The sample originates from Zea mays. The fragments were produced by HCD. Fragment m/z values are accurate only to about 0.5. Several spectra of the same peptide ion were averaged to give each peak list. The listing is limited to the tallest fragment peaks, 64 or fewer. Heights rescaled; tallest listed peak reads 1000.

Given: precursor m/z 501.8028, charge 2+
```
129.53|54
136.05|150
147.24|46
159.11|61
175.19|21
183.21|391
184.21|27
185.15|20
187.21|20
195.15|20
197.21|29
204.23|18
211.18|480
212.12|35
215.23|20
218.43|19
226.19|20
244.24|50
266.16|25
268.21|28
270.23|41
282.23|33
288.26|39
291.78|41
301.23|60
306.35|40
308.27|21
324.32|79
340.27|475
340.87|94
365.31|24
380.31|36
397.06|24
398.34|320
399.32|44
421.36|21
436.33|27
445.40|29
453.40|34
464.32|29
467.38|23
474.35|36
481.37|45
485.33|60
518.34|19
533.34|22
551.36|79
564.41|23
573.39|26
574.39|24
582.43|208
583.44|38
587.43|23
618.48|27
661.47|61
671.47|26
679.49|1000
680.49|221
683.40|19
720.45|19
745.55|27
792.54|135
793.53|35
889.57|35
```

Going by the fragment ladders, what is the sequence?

With a charge of 2+, the precursor at m/z 501.8028 amounts to 1001.591 Da as a neutral molecule.

y ions read from the C-terminal end; the starting point is water plus a proton (19.018):
y1 147.24: +128.22 = K/Q
y2 204.23: +56.99 = G
y3 301.23: +97.00 = P
y4 398.34: +97.11 = P
y5 485.33: +86.99 = S
y6 582.43: +97.10 = P
y7 679.49: +97.06 = P
y8 792.54: +113.05 = L/I
y9 889.57: +97.03 = P
Step from the final y ion to the whole peptide (MH+): 113.03 = L/I

b series | from N-terminus | start H+ (1.007):
b2 211.18: +210.17 = a gap that could be L/I + P
b3 324.32: +113.14 = L/I
b4 421.36: +97.04 = P
b5 518.34: +96.98 = P

Matched to LPLPPSPPGK, 1001.591 Da calc. The ladders do not distinguish L from I or K from Q.

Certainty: 0.99
Fragment ions: y1 (147.24); a2 (183.21); y2-NH3 (187.21); y2 (204.23); b2 (211.18); y6++ (291.78); y3 (301.23); b3-H2O (306.35); b3 (324.32); y7++ (340.27); y4-H2O (380.31); y4 (398.34); y4 M+1 (399.32); b4 (421.36); y5-H2O (467.38); y5 (485.33); b5 (518.34); y6-H2O (564.41); y6 (582.43); y6 M+1 (583.44); b6-H2O (587.43); y7-H2O (661.47); y7 (679.49); y7 M+1 (680.49); y8 (792.54); y8 M+1 (793.53); y9 (889.57)